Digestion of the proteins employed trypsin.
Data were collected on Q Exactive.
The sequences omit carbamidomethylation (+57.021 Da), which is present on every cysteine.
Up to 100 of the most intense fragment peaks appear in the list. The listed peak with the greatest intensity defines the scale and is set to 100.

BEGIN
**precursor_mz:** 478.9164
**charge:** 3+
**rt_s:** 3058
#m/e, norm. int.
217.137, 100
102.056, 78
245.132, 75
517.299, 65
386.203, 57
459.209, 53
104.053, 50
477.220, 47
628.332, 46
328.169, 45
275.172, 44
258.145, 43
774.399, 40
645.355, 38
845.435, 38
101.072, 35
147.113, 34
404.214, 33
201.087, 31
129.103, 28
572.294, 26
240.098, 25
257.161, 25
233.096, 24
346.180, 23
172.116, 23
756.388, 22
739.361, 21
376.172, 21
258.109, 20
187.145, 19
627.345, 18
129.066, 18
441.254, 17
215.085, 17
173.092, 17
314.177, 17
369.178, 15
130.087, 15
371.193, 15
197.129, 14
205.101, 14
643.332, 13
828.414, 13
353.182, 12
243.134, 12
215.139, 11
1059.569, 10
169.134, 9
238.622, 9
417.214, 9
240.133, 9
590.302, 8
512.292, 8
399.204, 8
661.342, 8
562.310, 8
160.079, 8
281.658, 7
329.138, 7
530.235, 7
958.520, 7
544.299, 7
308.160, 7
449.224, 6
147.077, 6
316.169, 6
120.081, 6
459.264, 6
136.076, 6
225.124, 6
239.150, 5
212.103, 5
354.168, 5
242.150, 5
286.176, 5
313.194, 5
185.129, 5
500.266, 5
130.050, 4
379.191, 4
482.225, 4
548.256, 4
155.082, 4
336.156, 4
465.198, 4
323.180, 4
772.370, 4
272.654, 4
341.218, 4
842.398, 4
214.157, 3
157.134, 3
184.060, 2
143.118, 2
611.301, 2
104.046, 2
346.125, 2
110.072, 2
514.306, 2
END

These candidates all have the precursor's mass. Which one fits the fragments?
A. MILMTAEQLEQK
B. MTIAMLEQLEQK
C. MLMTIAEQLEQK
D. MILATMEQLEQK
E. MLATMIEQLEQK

C, which is MLMTIAEQLEQK. In terms of matched b and y ions, the counts are 11 for A, 12 for B, 15 for C, 9 for D and 12 for E.

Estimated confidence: almost certain, 99%
Explained peaks: a2 (217.137), E immonium (102.056), b2 (245.132), y4 (517.299), y3-18 (386.203), b4-18 (459.209), M immonium (104.053), b4 (477.220), y5-17 (628.332), int. LMT-18 (328.169), y2 (275.172), y2-17 (258.145), y6 (774.399), y5 (645.355), y7 (845.435), Q immonium (101.072), y1 (147.113), y3 (404.214), int. AE (201.087), y1-18 (129.103), b5-18 (572.294), int. EQ-18 (240.098), y2-18 (257.161), int. MT (233.096), int. LMT (346.180), y6-18 (756.388), b3 (376.172), int. EQ (258.109), int. TI-28 (187.145), y5-18 (627.345), int. MT-18 (215.085), int. AE-28 (173.092), y5-18(2+) (314.177), y1-17 (130.087), int. EQL (371.193), int. TI-18 (197.129), int. MT-28 (205.101), b6-18 (643.332), y7-17 (828.414), int. EQL-18 (353.182), int. LE (243.134), int. TI (215.139), y9 (1059.569), int. MTIA (417.214), b5 (590.302), b6 (661.342), a5 (562.310), y8 (958.520), a4 (449.224), int. LMTI (459.264), int. LE-18 (225.124), int. QL (242.150), int. TIA (286.176), int. IA (185.129), y6-17(2+) (379.191), y5(2+) (323.180), b7-18 (772.370), int. QL-28 (214.157), int. IA-28 (157.134)